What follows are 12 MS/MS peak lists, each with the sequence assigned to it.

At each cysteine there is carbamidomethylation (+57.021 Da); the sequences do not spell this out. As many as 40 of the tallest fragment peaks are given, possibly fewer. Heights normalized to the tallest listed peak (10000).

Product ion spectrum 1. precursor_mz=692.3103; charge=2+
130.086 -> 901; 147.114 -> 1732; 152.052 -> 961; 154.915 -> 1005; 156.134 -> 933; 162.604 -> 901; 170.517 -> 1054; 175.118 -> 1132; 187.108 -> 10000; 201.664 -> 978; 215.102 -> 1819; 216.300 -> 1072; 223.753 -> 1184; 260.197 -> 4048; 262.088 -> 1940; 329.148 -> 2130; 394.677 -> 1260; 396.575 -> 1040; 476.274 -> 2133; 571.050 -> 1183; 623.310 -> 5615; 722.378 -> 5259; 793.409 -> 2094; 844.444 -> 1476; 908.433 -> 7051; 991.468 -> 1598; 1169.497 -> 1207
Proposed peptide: DVNM(ox)DAVM(ox)TDLK
Posterior probability: 99%
Measured neutral mass: 1382.606 Da
Peak labels: 147.114 = y1, 260.197 = y2, 476.274 = y4, 623.310 = y5, 722.378 = y6, 793.409 = y7, 908.433 = y8, 1169.497 = y10, 215.102 = b2, 329.148 = b3, 130.086 = y1-NH3, 844.444 = y8-CH4SO, 187.108 = a2, 262.088 = internal NM(ox)

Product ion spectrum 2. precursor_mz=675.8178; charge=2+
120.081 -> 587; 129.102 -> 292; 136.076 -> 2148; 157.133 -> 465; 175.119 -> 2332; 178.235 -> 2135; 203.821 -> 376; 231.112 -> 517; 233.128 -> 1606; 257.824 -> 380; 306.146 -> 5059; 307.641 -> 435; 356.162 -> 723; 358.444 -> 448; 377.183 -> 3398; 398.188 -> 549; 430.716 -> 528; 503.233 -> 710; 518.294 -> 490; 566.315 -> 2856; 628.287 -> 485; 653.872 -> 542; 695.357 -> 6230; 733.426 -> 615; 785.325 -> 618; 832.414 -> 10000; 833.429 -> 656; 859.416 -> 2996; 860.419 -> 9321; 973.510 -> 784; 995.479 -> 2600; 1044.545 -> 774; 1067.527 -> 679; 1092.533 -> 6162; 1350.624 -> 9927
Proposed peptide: (pyro)-QFPYHEMFIR
Posterior probability: 99%
Measured neutral mass: 1349.621 Da
Peak labels: 175.119 = y1, 566.315 = y4, 695.357 = y5, 832.414 = y6, 995.479 = y7, 1092.533 = y8, 356.162 = b3, 785.325 = b6, 231.112 = a2, 1350.624 = precursor, 120.081 = imm. F, 136.076 = imm. Y

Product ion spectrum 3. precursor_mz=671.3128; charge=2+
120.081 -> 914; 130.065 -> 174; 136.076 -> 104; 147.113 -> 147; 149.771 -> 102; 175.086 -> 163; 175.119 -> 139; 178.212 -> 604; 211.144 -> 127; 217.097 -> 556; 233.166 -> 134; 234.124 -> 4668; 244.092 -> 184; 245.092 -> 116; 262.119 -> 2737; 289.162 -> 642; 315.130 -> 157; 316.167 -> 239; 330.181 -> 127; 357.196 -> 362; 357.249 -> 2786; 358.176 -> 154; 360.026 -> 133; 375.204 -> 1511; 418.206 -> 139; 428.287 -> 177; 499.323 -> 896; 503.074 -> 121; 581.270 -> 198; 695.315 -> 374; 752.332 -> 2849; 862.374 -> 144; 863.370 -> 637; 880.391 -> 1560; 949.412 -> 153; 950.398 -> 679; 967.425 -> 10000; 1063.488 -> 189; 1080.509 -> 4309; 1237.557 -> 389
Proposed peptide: NFISQGNYENR
Posterior probability: 99%
Measured neutral mass: 1340.611 Da
Peak labels: 175.119 = y1, 289.162 = y2, 418.206 = y3, 581.270 = y4, 695.315 = y5, 752.332 = y6, 880.391 = y7, 967.425 = y8, 1080.509 = y9, 262.119 = b2, 375.204 = b3, 862.374 = y7-H2O, 863.370 = y7-NH3, 949.412 = y8-H2O, 950.398 = y8-NH3, 1063.488 = y9-NH3, 245.092 = b2-NH3, 357.196 = b3-H2O, 358.176 = b3-NH3, 234.124 = a2, 244.092 = internal EN, 120.081 = imm. F, 136.076 = imm. Y

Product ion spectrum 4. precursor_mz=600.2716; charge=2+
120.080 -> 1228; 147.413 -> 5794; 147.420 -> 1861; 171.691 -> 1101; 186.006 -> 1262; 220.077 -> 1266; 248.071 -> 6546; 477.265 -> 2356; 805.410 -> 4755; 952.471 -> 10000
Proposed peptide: SCFEQASAATK
Posterior probability: 90%
Measured neutral mass: 1198.529 Da
Peak labels: 477.265 = y5, 805.410 = y8, 952.471 = y9, 248.071 = b2, 220.077 = a2, 120.080 = imm. F

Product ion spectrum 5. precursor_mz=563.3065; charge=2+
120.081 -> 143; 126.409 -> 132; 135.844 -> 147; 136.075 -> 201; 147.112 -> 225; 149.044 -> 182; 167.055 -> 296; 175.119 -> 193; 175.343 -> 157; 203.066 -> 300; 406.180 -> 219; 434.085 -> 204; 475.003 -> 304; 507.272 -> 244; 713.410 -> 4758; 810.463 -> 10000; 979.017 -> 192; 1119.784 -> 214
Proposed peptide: SDLPPGVWVR
Posterior probability: 90%
Measured neutral mass: 1124.598 Da
Peak labels: 175.119 = y1, 713.410 = y6, 810.463 = y7, 203.066 = b2

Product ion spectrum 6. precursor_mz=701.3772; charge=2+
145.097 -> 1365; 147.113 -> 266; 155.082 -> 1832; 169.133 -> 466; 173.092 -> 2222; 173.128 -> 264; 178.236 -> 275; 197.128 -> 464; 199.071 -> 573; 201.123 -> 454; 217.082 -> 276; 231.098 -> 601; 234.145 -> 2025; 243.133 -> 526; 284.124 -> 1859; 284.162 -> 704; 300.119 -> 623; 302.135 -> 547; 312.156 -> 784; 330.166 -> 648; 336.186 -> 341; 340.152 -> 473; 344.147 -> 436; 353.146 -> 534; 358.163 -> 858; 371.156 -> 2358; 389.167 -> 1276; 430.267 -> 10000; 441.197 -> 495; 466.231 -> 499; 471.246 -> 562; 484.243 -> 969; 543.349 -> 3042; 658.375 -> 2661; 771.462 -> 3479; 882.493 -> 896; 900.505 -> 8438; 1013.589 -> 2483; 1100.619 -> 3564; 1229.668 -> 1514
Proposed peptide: ATESIEIDLPVSK
Posterior probability: 99%
Measured neutral mass: 1400.740 Da
Peak labels: 147.113 = y1, 234.145 = y2, 430.267 = y4, 543.349 = y5, 658.375 = y6, 771.462 = y7, 900.505 = y8, 1013.589 = y9, 1100.619 = y10, 1229.668 = y11, 173.092 = b2, 302.135 = b3, 389.167 = b4, 882.493 = y8-H2O, 155.082 = b2-H2O, 284.124 = b3-H2O, 371.156 = b4-H2O, 484.243 = b5-H2O, 145.097 = a2, 169.133 = internal PV-CO, 173.128 = internal SI-CO, 197.128 = internal PV, 199.071 = internal ES-H2O, 201.123 = internal SI, 217.082 = internal ES, 231.098 = internal TE, 243.133 = internal IE, 284.162 = internal PVS, 312.156 = internal ESI-H2O, 330.166 = internal ESI, 340.152 = internal EID-H2O, 358.163 = internal EID, 471.246 = internal IEID

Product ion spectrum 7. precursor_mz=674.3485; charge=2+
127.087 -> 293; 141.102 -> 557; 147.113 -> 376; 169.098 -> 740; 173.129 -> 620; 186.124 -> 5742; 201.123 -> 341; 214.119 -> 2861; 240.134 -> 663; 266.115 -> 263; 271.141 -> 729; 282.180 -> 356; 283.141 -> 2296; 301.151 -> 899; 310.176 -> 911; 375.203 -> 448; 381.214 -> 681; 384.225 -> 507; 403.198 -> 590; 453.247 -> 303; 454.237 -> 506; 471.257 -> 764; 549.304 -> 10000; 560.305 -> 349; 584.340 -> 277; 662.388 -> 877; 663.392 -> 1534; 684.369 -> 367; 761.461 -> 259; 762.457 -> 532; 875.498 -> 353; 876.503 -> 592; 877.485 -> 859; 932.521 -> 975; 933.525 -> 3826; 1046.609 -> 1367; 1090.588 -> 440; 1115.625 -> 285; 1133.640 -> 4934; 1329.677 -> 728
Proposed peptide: QEGGVGFLGGLADK
Posterior probability: 90%
Measured neutral mass: 1346.682 Da
Peak labels: 147.113 = y1, 560.305 = y6, 877.485 = y9, 1090.588 = y12

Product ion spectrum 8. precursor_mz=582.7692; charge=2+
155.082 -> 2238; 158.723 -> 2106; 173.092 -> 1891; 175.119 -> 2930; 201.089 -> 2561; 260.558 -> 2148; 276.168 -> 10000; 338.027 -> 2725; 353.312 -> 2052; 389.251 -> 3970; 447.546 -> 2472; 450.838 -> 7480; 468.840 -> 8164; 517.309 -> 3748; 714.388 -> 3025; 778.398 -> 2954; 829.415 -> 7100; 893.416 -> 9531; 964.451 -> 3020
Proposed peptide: EAADNM(ox)QLTR
Posterior probability: 99%
Measured neutral mass: 1163.524 Da
Peak labels: 175.119 = y1, 276.168 = y2, 389.251 = y3, 517.309 = y4, 778.398 = y6, 893.416 = y7, 964.451 = y8, 201.089 = b2, 714.388 = y6-CH4SO, 829.415 = y7-CH4SO, 173.092 = a2

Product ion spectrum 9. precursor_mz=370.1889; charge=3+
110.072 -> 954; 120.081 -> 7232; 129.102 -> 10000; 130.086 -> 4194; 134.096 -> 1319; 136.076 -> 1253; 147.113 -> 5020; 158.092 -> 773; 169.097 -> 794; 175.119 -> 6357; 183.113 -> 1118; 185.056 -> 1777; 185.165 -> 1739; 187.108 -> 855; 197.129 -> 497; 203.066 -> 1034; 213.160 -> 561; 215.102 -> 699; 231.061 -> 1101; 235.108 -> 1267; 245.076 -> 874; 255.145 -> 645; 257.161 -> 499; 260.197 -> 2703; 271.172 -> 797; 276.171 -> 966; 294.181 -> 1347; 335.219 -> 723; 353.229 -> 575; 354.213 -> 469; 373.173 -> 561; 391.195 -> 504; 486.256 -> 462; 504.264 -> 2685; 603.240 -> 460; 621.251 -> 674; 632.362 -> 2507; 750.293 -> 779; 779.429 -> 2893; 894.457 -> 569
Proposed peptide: VDDFKDELK
Posterior probability: 99%
Measured neutral mass: 1107.545 Da
Peak labels: 147.113 = y1, 260.197 = y2, 504.264 = y4, 632.362 = y5, 779.429 = y6, 894.457 = y7, 215.102 = b2, 129.102 = y1-H2O, 130.086 = y1-NH3, 486.256 = y4-H2O, 187.108 = a2, 203.066 = internal DD-CO, 231.061 = internal DD, 245.076 = internal DE, 276.171 = internal FK, 373.173 = internal KDE, 391.195 = internal DFK, 120.081 = imm. F

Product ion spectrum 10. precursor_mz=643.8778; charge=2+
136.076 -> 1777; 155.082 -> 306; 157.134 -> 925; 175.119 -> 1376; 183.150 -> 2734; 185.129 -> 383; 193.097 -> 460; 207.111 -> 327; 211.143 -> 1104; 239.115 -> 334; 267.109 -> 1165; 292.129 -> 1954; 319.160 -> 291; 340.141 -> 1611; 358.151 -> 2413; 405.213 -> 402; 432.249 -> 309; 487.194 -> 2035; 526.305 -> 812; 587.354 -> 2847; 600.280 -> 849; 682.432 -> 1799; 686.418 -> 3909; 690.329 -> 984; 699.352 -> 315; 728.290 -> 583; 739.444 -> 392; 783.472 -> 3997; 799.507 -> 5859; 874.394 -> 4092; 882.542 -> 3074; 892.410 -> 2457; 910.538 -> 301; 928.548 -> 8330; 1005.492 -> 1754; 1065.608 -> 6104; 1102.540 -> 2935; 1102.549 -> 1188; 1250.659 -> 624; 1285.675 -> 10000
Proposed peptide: GAYLVTPTPLVR
Posterior probability: 90%
Measured neutral mass: 1285.741 Da
Peak labels: 175.119 = y1, 783.472 = y7, 882.542 = y8, 292.129 = b3, 405.213 = b4, 136.076 = imm. Y

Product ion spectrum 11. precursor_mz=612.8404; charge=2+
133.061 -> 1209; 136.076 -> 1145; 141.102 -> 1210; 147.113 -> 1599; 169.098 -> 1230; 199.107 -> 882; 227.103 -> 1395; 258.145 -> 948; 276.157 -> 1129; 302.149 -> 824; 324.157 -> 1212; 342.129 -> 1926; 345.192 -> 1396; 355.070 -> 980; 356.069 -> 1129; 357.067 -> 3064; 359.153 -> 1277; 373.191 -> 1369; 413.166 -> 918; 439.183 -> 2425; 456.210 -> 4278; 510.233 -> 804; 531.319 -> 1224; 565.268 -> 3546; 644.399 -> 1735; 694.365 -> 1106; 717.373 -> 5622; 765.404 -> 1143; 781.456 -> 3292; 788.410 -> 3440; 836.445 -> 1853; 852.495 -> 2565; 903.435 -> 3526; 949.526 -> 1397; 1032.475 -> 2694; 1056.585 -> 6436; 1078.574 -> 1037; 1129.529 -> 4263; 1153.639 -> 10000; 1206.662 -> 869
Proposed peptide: APGFAHLAALEK
Posterior probability: 99%
Measured neutral mass: 1223.666 Da
Peak labels: 147.113 = y1, 276.157 = y2, 531.319 = y5, 644.399 = y6, 781.456 = y7, 852.495 = y8, 1056.585 = y10, 1153.639 = y11, 169.098 = b2, 373.191 = b4, 694.365 = b7, 765.404 = b8, 836.445 = b9, 949.526 = b10, 1078.574 = b11, 258.145 = y2-H2O, 141.102 = a2, 345.192 = a4, 302.149 = internal PGF

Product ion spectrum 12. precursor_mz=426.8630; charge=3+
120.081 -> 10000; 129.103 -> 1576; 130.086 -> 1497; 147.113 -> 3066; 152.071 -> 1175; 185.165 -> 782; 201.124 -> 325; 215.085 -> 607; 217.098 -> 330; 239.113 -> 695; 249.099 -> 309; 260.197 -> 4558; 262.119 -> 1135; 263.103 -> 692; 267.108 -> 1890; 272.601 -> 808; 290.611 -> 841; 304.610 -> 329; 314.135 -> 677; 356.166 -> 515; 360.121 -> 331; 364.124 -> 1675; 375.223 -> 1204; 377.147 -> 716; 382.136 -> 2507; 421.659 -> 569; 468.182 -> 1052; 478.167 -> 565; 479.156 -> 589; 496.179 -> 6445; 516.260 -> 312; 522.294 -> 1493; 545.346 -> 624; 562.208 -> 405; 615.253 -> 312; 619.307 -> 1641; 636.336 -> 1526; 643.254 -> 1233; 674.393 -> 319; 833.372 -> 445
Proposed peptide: HEDNFNFDIK
Posterior probability: 99%
Measured neutral mass: 1277.567 Da
Peak labels: 147.113 = y1, 260.197 = y2, 375.223 = y3, 522.294 = y4, 636.336 = y5, 267.108 = b2, 382.136 = b3, 496.179 = b4, 129.103 = y1-H2O, 130.086 = y1-NH3, 619.307 = y5-NH3, 249.099 = b2-H2O, 364.124 = b3-H2O, 478.167 = b4-H2O, 479.156 = b4-NH3, 239.113 = a2, 468.182 = a4, 262.119 = internal NF, 263.103 = internal FD, 377.147 = internal DNF, 120.081 = imm. F

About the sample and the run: The study's record names Spodoptera frugiperda and Trichoplusia ni. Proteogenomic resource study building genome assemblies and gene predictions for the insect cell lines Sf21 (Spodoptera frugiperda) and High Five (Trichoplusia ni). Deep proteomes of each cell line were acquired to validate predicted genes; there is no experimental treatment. For digestion, trypsin was used. Multiply charged fragments may be listed at their singly charged m/z, since the data were charge-deconvoluted.